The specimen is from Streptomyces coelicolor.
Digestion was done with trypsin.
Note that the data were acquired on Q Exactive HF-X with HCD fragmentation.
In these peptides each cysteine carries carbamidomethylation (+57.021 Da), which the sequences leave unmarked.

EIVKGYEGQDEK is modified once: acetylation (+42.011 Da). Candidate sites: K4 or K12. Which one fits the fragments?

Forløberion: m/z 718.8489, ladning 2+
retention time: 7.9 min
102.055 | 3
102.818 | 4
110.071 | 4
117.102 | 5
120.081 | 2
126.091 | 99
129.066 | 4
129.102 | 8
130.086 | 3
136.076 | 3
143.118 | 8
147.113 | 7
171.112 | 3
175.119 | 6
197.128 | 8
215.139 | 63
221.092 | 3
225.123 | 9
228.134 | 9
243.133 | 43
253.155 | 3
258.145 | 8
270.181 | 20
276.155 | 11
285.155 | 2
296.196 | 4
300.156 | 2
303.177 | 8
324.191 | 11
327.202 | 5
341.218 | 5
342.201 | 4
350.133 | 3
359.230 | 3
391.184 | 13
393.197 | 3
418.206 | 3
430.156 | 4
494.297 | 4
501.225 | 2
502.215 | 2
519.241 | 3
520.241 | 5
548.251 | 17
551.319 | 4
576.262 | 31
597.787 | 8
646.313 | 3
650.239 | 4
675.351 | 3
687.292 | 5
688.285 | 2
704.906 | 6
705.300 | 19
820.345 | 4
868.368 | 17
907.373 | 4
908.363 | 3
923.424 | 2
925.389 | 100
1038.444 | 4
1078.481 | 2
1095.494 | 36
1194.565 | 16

Checked against y(5) at 576.262, y(6) at 705.300 and y(8) at 925.389: K4 fits, no fit for K12. The modified site is K4, giving EIVK[Acetyl]GYEGQDEK.

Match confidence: high, 99%
Peak identities:
| m/z | ion |
|---|---|
| 102.055 | a(1) |
| 126.091 | immonium K(ac)-NH3 |
| 129.102 | y(1)-H2O |
| 130.086 | y(1)-NH3 |
| 136.076 | immonium Y |
| 143.118 | immonium K(ac) |
| 147.113 | y(1) |
| 215.139 | a(2) |
| 221.092 | internal GY |
| 225.123 | b(2)-H2O |
| 228.134 | internal K[Acetyl]G |
| 243.133 | b(2) |
| 258.145 | y(2)-H2O |
| 270.181 | internal VK[Acetyl] |
| 276.155 | y(2) |
| 324.191 | b(3)-H2O |
| 327.202 | internal VK[Acetyl]G |
| 342.201 | b(3) |
| 350.133 | internal GYE |
| 391.184 | y(3) |
| 430.156 | internal EGQD |
| 494.297 | b(4)-H2O |
| 501.225 | y(4)-H2O |
| 502.215 | y(4)-NH3 |
| 519.241 | y(4) |
| 520.241 | internal K[Acetyl]GYE |
| 548.251 | y(9) 2+ |
| 551.319 | b(5)-H2O |
| 576.262 | y(5) |
| 597.787 | y(10) 2+ |
| 687.292 | y(6)-H2O |
| 688.285 | y(6)-NH3 |
| 705.300 | y(6) |
| 868.368 | y(7) |
| 907.373 | y(8)-H2O |
| 908.363 | y(8)-NH3 |
| 925.389 | y(8) |
| 1095.494 | y(9) |
| 1194.565 | y(10) |